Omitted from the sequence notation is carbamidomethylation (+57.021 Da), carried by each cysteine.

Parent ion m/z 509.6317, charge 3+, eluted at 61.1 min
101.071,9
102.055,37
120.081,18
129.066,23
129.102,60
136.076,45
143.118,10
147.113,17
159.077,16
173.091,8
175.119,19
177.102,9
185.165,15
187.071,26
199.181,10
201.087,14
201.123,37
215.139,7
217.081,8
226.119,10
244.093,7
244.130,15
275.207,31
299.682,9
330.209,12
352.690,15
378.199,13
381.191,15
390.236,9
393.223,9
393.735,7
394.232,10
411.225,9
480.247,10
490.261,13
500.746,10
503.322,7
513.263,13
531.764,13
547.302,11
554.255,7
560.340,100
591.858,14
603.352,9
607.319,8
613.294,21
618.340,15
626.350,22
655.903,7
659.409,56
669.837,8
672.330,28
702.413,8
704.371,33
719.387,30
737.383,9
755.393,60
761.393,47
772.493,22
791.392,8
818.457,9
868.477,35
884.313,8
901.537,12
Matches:
1. TDKPAIELVGIDKK (99%)
Calculated mass: 1525.8716 Da; Share of listed intensity explained: 46%; Backbone bonds with an ion: 11 of 13; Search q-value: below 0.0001; Residues the ladder does not order: T1-D2, P4-A5
Annotation:
102.055: imm E
129.102: y1-H2O
147.113: y1
173.091: b3++
217.081: b2
275.207: y2
330.209: y6++
378.199: b7++
390.236: y3
411.225: int PAIE
503.322: y4
513.263: b5
560.340: y5
591.858: y11++
626.350: b6
655.903: y12++
659.409: y6
737.383: b7-H2O
755.393: b7
772.493: y7
868.477: b8
901.537: y8
Probably mixed in: AGEGPVDAFR/2 at m/z 509.75, with b2 129.066, y1 175.119, y3 393.223, y5 607.319, y6 704.371, y7 761.393

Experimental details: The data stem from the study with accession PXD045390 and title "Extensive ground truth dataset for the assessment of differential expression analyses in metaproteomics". Proteolytic enzyme: trypsin. Precursors were fragmented using HCD; instrument: Orbitrap Exploris 480.